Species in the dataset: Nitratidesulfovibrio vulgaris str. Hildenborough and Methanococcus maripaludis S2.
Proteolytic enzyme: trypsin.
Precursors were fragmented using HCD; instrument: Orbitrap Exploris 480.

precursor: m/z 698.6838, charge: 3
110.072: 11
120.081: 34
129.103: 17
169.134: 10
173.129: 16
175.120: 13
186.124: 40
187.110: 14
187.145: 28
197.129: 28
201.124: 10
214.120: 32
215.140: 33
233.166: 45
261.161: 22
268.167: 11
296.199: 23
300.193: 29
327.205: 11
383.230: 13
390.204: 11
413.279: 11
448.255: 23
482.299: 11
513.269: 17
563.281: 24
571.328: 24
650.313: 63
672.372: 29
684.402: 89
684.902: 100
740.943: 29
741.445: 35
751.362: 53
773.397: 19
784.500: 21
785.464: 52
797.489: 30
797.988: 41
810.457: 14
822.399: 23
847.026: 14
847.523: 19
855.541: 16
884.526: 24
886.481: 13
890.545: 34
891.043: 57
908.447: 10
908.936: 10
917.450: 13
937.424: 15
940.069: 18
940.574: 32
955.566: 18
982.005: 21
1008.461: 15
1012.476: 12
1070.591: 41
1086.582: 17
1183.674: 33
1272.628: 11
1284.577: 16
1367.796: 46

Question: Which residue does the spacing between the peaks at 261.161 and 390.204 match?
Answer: The two peaks differ by 129.043; this matches glutamate (E), residue mass 129.043.

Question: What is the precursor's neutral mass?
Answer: Take the m/z, subtract 1.00728, multiply what remains by 3, and you get 2093.030 Da.

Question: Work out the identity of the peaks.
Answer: 110.072: immonium H, 120.081: immonium F, 175.120: y_1, 233.166: a_2, 261.161: b_2, 390.204: b_3, 448.255: y_4, 563.281: y_5, 650.313: y_6, 751.362: y_7, 810.457: b_7, 822.399: y_8, 937.424: y_9, 1008.461: y_10, 1272.628: b_11, 1284.577: y_12

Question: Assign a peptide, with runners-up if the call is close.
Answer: {"LFEVAHIFEADATSDTTAR": "99%"}
Further peaks fit a co-eluting peptide: NVLDAVLTPVAER (2+), giving 214.120: b_2, 327.205: b_3, 513.269: b_5, 672.372: y_6, 884.526: y_8, 955.566: y_9, 1070.591: y_10, 1183.674: y_11